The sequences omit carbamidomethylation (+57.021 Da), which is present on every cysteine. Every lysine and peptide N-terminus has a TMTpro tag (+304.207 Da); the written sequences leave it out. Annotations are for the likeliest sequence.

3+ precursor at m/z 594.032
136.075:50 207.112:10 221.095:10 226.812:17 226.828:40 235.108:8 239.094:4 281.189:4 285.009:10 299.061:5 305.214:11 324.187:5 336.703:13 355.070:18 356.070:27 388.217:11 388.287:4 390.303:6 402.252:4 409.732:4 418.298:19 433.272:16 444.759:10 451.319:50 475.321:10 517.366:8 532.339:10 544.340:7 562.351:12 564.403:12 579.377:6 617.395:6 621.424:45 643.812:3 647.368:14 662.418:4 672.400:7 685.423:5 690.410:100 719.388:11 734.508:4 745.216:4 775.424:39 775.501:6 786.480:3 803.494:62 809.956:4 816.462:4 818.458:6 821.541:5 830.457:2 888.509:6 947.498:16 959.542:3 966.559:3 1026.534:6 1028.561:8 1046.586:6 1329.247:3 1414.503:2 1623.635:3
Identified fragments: 305.21 -> tag ion; 433.27 -> b1; 451.32 -> y1; 532.34 -> b2; 564.40 -> y2; 621.42 -> y3; 647.37 -> b3; 734.51 -> y4; 775.42 -> b4; 821.54 -> y5; 888.51 -> b5; 959.54 -> b6; 1028.56 -> b7-H2O; 1046.59 -> b7
Best match: QVDQLASLGIK
Assignment confidence: confident, 99%
Could also be: none
Chemical formula: C67[13C]14H140N16[15N]4O23 | Bonds covered: 10 of 10 | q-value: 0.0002 | Observed mass: 1779.074 Da | Residues the ladder does not order: none

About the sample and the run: Enzyme used for proteolysis: trypsin. The spectra were recorded on Orbitrap Fusion Lumos.